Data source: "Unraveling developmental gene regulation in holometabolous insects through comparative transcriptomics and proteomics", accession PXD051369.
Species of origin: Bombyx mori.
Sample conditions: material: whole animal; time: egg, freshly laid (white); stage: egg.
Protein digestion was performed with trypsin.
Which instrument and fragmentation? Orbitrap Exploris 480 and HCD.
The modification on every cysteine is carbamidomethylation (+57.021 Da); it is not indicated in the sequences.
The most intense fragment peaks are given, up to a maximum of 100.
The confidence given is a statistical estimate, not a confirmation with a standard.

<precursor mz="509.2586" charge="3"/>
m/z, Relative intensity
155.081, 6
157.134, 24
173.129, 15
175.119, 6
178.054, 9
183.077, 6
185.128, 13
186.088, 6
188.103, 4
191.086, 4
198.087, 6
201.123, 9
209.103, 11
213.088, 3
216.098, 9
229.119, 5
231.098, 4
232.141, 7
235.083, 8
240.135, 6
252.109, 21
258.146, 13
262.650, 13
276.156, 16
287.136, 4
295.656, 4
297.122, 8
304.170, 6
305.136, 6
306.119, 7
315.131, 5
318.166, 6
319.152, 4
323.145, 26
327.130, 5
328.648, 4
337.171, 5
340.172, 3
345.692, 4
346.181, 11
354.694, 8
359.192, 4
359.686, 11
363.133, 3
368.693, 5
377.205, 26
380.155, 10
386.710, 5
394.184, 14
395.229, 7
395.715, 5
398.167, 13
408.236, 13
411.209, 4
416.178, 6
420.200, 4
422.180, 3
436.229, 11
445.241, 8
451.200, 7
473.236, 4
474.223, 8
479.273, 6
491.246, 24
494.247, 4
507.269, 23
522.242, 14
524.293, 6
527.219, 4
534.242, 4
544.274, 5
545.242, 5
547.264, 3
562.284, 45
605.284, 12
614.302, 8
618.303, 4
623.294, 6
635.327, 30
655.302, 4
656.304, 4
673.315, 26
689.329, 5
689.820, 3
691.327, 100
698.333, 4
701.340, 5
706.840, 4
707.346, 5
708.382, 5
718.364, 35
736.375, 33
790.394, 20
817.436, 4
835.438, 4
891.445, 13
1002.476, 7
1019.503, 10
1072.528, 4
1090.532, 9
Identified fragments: y2 +EK 276.156; y3 +T 377.205; y4 +N 491.246; y5 +A 562.284; y6 +E 691.327; y7 +V 790.394; y8 +T 891.445; y9 +Q 1019.503; y10 +A 1090.532; y11^2+ +H 614.302; y13^2+ +AN 706.840; b2 +LA 185.128; b4 +NH 436.229; b5 +A 507.269; b6 +Q 635.327; b6^2+ 318.166; b7 +T 736.375; b7^2+ 368.693; b8 +V 835.438; y2-18 258.146; y3-18 359.192; y4-18 473.236; y4-17 474.223; y5-18 544.274; y6-18 673.315; y9-17 1002.476; y10-18 1072.528; y13-17^2+ 698.333; b6-17 618.303; b7-18 718.364; b7-18^2+ 359.686; b8-18 817.436; a2 157.134; a4 408.236; a5 479.273; a7 708.382; int TV-28 173.129; int AN 186.088; int NT-28 188.103; int NT-18 198.087; int TV 201.123; int HA 209.103; int TE-18 213.088; int NT 216.098; int VE 229.119; int TE 231.098; int NH 252.109; int ANT 287.136; int EAN-18 297.122; int EAN 315.131; int ANH 323.145; int ANHA 394.184; int EANT 416.178; y13^2+ M+1 707.346
Candidates:
1. LANHAQTVEANTEK, probability 0.99
Modified residues: none
Formula: C63H104N20O24
Calculated mass: 1524.7532 Da
Error: +0.5 ppm
Backbone bonds with an ion: 12 of 13
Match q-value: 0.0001
Residues the ladder does not order: E13-K14